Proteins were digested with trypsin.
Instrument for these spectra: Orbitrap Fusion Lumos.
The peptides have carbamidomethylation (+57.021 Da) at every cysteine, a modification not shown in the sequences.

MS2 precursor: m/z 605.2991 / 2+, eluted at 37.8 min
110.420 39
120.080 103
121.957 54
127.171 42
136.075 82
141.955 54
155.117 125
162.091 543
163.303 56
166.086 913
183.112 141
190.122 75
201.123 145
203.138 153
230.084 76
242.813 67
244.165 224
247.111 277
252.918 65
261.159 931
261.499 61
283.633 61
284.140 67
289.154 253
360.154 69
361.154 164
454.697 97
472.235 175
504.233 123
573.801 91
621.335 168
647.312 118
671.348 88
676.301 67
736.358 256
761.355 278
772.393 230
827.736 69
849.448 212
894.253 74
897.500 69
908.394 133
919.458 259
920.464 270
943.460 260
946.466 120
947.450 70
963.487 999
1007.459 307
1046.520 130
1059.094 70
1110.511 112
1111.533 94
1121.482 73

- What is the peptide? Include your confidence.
  VM[Oxidation]NLDRFDLA, confident, 99%

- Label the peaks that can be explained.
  [(120.080, "immonium F"), (183.112, "b2-CH4SO"), (203.138, "y2"), (247.111, "b2"), (361.154, "b3"), (504.233, "b8²⁺"), (621.335, "y5"), (736.358, "y6"), (849.448, "y7"), (943.460, "b8-CH4SO"), (946.466, "y8-NH3"), (963.487, "y8"), (1007.459, "b8"), (1046.520, "y9-CH4SO")]

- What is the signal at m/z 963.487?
  Assignment for m/z 963.487: y8, i.e. the last 8 residues (NLDRFDLA), charge 1+.